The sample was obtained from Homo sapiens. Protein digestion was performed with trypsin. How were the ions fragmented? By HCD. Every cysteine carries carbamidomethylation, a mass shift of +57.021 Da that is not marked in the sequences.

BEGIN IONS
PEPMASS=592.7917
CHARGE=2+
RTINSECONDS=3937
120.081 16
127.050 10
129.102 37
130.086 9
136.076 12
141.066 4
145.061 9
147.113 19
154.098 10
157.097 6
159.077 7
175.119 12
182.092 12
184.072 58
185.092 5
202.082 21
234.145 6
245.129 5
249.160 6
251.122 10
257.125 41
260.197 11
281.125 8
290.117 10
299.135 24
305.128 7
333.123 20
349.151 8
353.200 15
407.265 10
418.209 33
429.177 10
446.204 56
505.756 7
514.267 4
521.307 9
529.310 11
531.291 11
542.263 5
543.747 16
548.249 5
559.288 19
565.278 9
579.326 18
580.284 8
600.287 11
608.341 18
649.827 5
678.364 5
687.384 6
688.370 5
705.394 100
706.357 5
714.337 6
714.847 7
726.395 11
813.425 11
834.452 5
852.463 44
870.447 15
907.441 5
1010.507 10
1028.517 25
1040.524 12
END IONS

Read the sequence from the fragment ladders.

The precursor m/z of 592.7917 at charge 2+ translates to a neutral mass of 1183.569 Da.

y series, C-terminal end first, starting from the mass of water plus a proton (19.018):
y1 147.113: +128.095 = K
y2 260.197: +113.084 = L/I
y3 407.265: +147.068 = F
y4 521.307: +114.042 = N
y5 608.341: +87.034 = S
y6 705.394: +97.053 = P
y7 852.463: +147.069 = F
y9 1040.524: +188.061 = maybe G + M, or S + T; order not shown
Delta mass, final y ion to intact peptide (MH+): 144.05 = maybe G + S; order not shown

For the b series, read from the N-terminus and start from a proton (1.007):
b 145.061: +144.054 = maybe G + S; order not shown
b 202.082: +57.021 = G
b 333.123: +131.041 = M

That gives [144.054 Da]GMFPSNFLK; these steps do not settle the rest. L = Leu or Ile.

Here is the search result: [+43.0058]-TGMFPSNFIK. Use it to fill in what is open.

144.054 = [+43.0058]-T (calculated 144.053)
The whole peptide comes to 1183.570 Da, against 1183.569 measured.

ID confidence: secure, 99%
Explained peaks:
immonium F	120.08
y1-H2O	129.10
y1-NH3	130.09
b1	145.06
y1	147.11
internal PS-CO	157.10
b2-H2O	184.07
internal PS	185.09
b2	202.08
internal FP	245.13
y2	260.20
internal PSN-H2O	281.13
internal PSN	299.14
a3	305.13
b3	333.12
internal SNF	349.15
y6++	353.20
y3	407.27
internal FPSN	446.20
y4	521.31
internal PSNFI	559.29
y5	608.34
y6-H2O	687.38
y6-NH3	688.37
y6	705.39
y7-H2O	834.45
y7	852.46
y9	1040.52